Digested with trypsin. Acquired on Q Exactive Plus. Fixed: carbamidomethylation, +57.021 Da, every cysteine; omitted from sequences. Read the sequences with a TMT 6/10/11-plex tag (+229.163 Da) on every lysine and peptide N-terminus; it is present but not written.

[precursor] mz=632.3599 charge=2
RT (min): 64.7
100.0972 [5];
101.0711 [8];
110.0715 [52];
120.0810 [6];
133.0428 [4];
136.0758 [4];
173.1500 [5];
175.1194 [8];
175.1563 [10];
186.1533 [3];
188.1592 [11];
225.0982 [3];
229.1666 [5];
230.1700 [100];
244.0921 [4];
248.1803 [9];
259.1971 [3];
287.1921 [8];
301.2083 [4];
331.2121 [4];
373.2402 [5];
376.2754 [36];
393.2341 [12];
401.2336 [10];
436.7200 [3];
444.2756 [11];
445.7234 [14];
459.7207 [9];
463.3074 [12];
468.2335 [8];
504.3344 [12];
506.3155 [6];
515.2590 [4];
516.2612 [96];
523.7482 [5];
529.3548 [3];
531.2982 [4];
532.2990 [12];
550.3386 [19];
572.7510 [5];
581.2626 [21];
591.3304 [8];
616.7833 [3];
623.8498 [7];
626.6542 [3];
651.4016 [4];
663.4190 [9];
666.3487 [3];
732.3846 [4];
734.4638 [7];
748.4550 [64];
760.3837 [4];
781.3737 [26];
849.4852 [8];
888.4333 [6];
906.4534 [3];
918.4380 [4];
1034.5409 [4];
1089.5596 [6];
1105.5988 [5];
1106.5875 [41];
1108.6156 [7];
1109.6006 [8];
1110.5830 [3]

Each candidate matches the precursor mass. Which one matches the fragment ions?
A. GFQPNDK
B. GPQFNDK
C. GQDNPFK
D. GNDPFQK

D. Looking at matched b and y ions, we get 3 for A, 3 for B, 3 for C and 9 for D.

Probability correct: 0.99
Annotated peaks:
101.0711  immonium Q
120.0810  immonium F
230.1700  whole tag
259.1971  a1
287.1921  b1
373.2402  a2
376.2754  y1
401.2336  b2
504.3344  y2
516.2612  b3
623.8498  p-NH3^2+
651.4016  y3
732.3846  a5
748.4550  y4
760.3837  b5
888.4333  b6